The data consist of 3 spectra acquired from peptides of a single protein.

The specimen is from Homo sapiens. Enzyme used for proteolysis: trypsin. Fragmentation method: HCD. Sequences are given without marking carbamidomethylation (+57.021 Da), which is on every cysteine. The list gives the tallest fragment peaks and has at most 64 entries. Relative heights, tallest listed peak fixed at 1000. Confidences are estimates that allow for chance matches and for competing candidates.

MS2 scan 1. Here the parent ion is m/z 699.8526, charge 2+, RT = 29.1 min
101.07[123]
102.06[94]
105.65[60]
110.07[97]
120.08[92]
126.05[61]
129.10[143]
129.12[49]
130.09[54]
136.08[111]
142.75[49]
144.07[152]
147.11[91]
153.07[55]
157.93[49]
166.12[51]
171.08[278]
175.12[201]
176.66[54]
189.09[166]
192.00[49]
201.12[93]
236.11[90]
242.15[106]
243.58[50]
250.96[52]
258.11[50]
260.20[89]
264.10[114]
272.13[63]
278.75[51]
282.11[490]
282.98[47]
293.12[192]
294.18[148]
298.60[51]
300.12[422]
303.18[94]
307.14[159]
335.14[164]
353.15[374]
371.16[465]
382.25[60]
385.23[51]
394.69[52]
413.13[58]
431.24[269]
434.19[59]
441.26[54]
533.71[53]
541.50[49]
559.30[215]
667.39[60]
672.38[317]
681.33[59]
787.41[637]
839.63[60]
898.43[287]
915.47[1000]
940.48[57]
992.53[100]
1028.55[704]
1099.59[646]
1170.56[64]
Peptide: (+42.01)-EQALQDLQQQR
Match probability: 99%
Ion assignments: 175.12 [y1] | 303.18 [y2] | 431.24 [y3] | 559.30 [y4] | 672.38 [y5] | 787.41 [y6] | 915.47 [y7] | 1028.55 [y8] | 1099.59 [y9] | 300.12 [b2] | 371.16 [b3] | 282.11 [b2-H2O] | 353.15 [b3-H2O] | 144.07 [a1] | 272.13 [a2] | 242.15 [internal-LQ] | 101.07 [imm. Q] | 102.06 [imm. E]

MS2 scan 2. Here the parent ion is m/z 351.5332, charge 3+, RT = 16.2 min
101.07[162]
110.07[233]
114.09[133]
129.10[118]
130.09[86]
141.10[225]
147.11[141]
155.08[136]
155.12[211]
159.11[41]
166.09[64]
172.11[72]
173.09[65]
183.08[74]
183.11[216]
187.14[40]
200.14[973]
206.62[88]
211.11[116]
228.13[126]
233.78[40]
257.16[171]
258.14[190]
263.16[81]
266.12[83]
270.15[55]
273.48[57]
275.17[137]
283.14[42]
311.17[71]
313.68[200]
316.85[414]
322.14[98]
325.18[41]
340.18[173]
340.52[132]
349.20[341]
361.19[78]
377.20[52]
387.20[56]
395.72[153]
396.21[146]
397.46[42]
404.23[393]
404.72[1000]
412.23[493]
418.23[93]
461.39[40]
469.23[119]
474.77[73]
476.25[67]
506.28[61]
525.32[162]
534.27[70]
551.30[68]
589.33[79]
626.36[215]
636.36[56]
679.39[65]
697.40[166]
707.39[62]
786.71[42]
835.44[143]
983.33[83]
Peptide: NIQATLHQK
Match probability: 99%
Ion assignments: 147.11 [y1] | 275.17 [y2] | 412.23 [y3] | 206.62 [y3^2] | 525.32 [y4] | 263.16 [y4^2] | 626.36 [y5] | 313.68 [y5^2] | 697.40 [y6] | 349.20 [y6^2] | 228.13 [b2] | 129.10 [y1-H2O] | 130.09 [y1-NH3] | 257.16 [y2-H2O] | 258.14 [y2-NH3] | 679.39 [y6-H2O] | 404.23 [y7-H2O^2] | 404.72 [y7-NH3^2] | 211.11 [b2-NH3] | 200.14 [a2] | 155.08 [internal-AT-H2O] | 173.09 [internal-AT] | 266.12 [internal-HQ] | 101.07 [imm. Q] | 110.07 [imm. H]

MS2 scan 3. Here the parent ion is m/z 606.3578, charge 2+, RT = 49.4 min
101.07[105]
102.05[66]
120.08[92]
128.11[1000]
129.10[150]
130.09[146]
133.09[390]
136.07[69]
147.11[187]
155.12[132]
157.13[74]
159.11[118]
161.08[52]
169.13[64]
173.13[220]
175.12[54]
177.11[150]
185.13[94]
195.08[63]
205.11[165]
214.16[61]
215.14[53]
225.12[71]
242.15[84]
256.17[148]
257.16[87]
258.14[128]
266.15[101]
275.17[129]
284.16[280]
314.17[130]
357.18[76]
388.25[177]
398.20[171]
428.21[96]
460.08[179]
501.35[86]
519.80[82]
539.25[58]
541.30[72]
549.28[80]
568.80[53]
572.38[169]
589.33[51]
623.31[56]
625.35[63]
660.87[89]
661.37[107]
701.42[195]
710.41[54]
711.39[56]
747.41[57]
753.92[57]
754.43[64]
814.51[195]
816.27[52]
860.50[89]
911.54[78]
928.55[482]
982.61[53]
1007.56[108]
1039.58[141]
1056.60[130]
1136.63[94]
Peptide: (+42.01)-IQNLEALLQK
Match probability: 90%
Ion assignments: 147.11 [y1] | 275.17 [y2] | 388.25 [y3] | 501.35 [y4] | 572.38 [y5] | 701.42 [y6] | 814.51 [y7] | 928.55 [y8] | 1056.60 [y9] | 284.16 [b2] | 398.20 [b3] | 129.10 [y1-H2O] | 130.09 [y1-NH3] | 257.16 [y2-H2O] | 258.14 [y2-NH3] | 1039.58 [y9-NH3] | 519.80 [y9-H2O^2] | 266.15 [b2-H2O] | 623.31 [b5-NH3] | 128.11 [a1] | 256.17 [a2] | 157.13 [internal-AL-CO] | 185.13 [internal-AL] | 214.16 [internal-LQ-CO] | 242.15 [internal-LQ] | 314.17 [internal-LEA] | 357.18 [internal-NLE] | 428.21 [internal-NLEA] | 101.07 [imm. Q] | 102.05 [imm. E]

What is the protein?
Early endosome antigen 1 (EEA1, Q15075).

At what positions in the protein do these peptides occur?
NIQATLHQK (334-342), IQNLEALLQK (525-534), EQALQDLQQQR (747-757).

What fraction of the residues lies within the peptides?
The peptides cover 30 of the 1411 residues, i.e. 2%.